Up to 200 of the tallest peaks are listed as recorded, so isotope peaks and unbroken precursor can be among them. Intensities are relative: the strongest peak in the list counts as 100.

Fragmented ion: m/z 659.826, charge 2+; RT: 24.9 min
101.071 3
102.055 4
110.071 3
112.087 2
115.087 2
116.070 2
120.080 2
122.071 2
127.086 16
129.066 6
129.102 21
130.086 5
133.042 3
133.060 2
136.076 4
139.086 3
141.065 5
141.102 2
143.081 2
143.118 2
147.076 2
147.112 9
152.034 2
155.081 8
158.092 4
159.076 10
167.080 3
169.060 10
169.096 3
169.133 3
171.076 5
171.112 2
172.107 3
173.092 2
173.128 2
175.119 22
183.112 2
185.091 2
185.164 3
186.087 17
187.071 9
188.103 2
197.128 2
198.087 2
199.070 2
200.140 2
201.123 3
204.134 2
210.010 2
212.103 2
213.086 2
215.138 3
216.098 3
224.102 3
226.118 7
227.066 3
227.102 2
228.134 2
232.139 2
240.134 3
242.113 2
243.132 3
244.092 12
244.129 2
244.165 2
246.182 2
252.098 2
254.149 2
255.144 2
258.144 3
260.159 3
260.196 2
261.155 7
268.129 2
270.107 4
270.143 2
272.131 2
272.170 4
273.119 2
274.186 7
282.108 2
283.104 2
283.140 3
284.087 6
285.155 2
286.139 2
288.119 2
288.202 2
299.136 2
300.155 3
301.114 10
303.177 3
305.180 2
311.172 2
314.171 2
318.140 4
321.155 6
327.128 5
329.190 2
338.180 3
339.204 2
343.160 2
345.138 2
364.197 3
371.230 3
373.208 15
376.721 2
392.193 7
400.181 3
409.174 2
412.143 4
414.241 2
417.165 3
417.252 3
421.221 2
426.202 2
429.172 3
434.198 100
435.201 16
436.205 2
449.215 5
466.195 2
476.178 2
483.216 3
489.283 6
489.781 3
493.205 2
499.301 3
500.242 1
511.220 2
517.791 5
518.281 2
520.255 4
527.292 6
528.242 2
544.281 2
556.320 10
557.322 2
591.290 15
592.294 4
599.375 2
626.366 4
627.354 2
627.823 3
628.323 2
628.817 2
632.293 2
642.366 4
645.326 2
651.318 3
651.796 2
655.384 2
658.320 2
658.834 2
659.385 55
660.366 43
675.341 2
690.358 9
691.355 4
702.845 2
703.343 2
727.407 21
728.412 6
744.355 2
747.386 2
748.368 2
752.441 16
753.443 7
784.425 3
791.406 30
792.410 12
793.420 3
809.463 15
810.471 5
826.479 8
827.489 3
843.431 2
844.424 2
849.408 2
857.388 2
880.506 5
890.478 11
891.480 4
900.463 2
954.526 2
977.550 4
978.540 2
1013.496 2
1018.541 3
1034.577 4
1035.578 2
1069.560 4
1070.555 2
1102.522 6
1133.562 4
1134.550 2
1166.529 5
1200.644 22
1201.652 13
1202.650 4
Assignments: 175.119: y1, 272.170: y2, 520.255: y4, 591.290: y5, 690.358: y6, 791.406: y7, 890.478: y8, 1018.541: y9, 1133.562: y10, 186.087: b2, 301.114: b3, 429.172: b4, 528.242: b5, 255.144: y2-NH3, 527.292: y5-CH4SO, 727.407: y7-CH4SO, 826.479: y8-CH4SO, 1069.560: y10-CH4SO, 169.060: b2-NH3, 283.104: b3-H2O, 284.087: b3-NH3, 412.143: b4-NH3, 511.220: b5-NH3, 158.092: a2, 273.119: a3, 500.242: a5, 627.823: prec-CH4SO++, 651.318: prec-NH3++, 343.160: internal DQV, 371.230: internal VTVA, 101.071: imm. Q, 112.087: imm. R-NH3, 592.294: y5 isotope, 628.323: prec-CH4SO++ isotope, 728.412: y7-CH4SO isotope, 792.410: y7 isotope, 793.420: y7 2nd isotope, 827.489: y8-CH4SO isotope, 891.480: y8 isotope, 1070.555: y10-CH4SO isotope
Likeliest peptide: GQDQVTVAM[+15.9949]TPR (0.99)
Calculated mass: 1317.6347 Da
Intensity explained: 25%
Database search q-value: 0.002
Source protein: Prothrombin (F2, P00734)
Position in protein: 187-198
Protein's organism: Homo sapiens
Neutral mass: 1317.637 Da
Residues whose order the peaks leave open: G1-Q2, M9-T10

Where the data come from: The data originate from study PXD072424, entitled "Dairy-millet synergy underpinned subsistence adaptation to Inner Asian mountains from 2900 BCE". The sample comes from Homo sapiens. Dental calculus (5–10 mg) demineralized in 0.5 M EDTA, lysed in SDS/DTT buffer, FASP with urea washes, iodoacetamide alkylation, overnight trypsin digestion, C18 StageTip cleanup; label-free LC-MS/MS on a Q Exactive HF-X. Enzyme used for proteolysis: trypsin.